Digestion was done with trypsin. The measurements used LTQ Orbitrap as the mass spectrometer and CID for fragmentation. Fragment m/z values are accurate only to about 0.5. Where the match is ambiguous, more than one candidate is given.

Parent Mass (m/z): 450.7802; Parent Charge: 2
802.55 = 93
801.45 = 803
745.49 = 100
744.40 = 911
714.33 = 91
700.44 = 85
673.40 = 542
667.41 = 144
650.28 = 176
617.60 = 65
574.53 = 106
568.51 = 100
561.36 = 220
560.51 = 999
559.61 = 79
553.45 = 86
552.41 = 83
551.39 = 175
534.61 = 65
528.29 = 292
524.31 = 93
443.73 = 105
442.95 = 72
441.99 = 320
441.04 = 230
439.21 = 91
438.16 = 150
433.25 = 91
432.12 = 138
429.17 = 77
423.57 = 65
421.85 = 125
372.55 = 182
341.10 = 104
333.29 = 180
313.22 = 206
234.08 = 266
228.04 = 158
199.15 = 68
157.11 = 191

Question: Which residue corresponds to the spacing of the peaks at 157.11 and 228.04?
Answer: Observed difference: 70.93. Matching residue: alanine (A). Residue mass: 71.04.

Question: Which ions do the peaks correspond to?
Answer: 234.08 y2 +SK; 333.29 y3 +V; 560.51 y5 +NI; 673.40 y6 +L; 744.40 y7 +A; 801.45 y8 +G; 157.11 b2 +VG; 228.04 b3 +A; 341.10 b4 +L; 667.41 b7 +NIV; 429.17 y4-NH3; 438.16 b5-NH3; 650.28 b7-NH3; 313.22 a4; 441.99 parent-H2O(2+); 561.36 y5 M+1; 745.49 y7 M+1; 802.55 y8 M+1

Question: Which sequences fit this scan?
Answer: VGALNIVSK
Estimated probability: 99%
Alternatives: nothing close

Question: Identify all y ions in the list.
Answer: y2, y3, y5, y6, y7 and y8.

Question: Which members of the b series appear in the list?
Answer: b2, b3, b4 and b7.

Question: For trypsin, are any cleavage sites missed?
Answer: No missed sites.

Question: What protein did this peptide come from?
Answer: Aspartate aminotransferase (KIW84_050769, A0A9D5ACJ8, Pisum sativum), residues 311 to 319.